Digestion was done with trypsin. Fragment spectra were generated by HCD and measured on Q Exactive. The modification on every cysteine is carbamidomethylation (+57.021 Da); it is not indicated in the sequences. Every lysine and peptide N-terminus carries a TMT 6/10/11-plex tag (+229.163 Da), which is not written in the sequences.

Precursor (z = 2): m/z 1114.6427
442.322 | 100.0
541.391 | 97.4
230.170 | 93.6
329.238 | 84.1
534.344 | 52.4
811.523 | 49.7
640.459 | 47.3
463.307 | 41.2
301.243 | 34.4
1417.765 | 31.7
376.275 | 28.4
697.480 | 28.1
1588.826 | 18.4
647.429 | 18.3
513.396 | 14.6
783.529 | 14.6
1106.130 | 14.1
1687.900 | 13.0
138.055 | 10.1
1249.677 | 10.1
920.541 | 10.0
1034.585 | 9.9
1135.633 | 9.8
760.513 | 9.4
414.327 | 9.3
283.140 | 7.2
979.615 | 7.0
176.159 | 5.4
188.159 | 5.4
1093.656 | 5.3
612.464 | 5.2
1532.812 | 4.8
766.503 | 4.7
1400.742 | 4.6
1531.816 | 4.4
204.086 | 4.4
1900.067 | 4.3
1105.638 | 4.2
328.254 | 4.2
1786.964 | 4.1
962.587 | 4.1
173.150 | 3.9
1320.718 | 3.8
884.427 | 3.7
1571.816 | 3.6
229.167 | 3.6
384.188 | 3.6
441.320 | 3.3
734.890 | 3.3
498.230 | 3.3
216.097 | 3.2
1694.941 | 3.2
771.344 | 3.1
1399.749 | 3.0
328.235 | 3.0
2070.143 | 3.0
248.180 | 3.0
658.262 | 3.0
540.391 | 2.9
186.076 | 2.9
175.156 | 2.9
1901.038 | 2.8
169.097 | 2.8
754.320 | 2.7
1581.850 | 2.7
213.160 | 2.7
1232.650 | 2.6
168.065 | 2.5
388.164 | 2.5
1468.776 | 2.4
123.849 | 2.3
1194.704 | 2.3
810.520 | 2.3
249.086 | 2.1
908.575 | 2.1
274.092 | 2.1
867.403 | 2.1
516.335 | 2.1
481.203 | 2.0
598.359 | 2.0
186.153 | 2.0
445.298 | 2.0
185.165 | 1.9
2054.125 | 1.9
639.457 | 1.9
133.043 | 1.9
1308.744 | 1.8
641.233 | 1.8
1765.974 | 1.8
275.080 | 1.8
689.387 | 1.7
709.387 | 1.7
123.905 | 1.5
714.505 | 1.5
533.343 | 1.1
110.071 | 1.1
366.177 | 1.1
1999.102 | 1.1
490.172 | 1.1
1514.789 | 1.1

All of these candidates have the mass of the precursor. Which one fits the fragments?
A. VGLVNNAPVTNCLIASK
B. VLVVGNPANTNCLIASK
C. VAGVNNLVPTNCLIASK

VLVVGNPANTNCLIASK, listed as B. A count of matched b and y ions gives 17 for A, 32 for B and 17 for C.

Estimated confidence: confident
Annotation: 133.043 = imm(C(cam)), 169.097 = int(PA), 185.165 = int(LV-CO), 213.160 = int(LV), 216.097 = int(NT), 230.170 = cleaved tag, 275.080 = int(NC), 283.140 = int(NPA), 301.243 = a1, 329.238 = b1, 376.275 = y1, 384.188 = int(PANT), 388.164 = int(NCL), 414.327 = a2, 442.322 = b2, 445.298 = y2-H2O, 463.307 = y2, 490.172 = int(NTNC), 498.230 = int(PANTN), 513.396 = a3, 516.335 = y3-H2O, 534.344 = y3, 541.391 = b3, 612.464 = a4, 640.459 = b4, 647.429 = y4, 658.262 = int(PANTNC), 697.480 = b5, 709.387 = y11^2+, 760.513 = y5, 783.529 = a6, 811.523 = b6, 908.575 = b7, 920.541 = y6, 962.587 = b8-NH3, 979.615 = b8, 1034.585 = y7, 1093.656 = b9, 1105.638 = p-H2O^2+, 1106.130 = p-NH3^2+, 1135.633 = y8, 1194.704 = b10, 1232.650 = y9-NH3, 1249.677 = y9, 1308.744 = b11, 1320.718 = y10, 1399.749 = y11-H2O, 1400.742 = y11-NH3, 1417.765 = y11, 1468.776 = b12, 1514.789 = y12-NH3, 1531.816 = y12, 1532.812 = y12 isotope, 1571.816 = y13-NH3, 1581.850 = b13, 1588.826 = y13, 1687.900 = y14, 1694.941 = b14, 1765.974 = b15, 1786.964 = y15, 1900.067 = y16